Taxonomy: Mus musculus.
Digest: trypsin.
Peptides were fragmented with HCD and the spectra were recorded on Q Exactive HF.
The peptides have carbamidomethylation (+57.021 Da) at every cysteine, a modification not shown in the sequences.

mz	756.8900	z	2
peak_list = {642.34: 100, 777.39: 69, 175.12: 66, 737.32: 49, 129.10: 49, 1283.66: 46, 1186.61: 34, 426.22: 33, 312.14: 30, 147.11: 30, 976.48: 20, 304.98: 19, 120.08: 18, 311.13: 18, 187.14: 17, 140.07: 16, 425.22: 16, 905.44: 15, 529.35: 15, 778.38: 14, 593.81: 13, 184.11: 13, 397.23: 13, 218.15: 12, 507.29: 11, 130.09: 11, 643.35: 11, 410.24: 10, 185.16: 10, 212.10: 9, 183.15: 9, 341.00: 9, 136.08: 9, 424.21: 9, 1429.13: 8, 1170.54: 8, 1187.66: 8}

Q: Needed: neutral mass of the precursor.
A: The calculation (m/z − 1.00728) × 2 returns 1511.765 Da.

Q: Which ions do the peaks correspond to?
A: imm. Y at 136.08, y1 at 175.12, b2-H2O at 212.10, internal PLAQ at 410.24, b4 at 424.21, internal PPLAQ at 507.29, y11²⁺ at 593.81, y12²⁺ at 642.34, y7 at 777.39, y8 at 905.44, y9 at 976.48, y11 at 1186.61, y12 at 1283.66

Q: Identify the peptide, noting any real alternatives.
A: QTPPLAQPSASPYR (0.99)

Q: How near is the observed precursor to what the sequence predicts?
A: Referenced to the computed m/z of 756.8939, the error is -5.1 ppm.

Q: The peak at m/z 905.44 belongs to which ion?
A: m/z 905.44 is due to y8, that is, the last 8 residues (QPSASPYR), charge 1+.

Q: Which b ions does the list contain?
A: b4.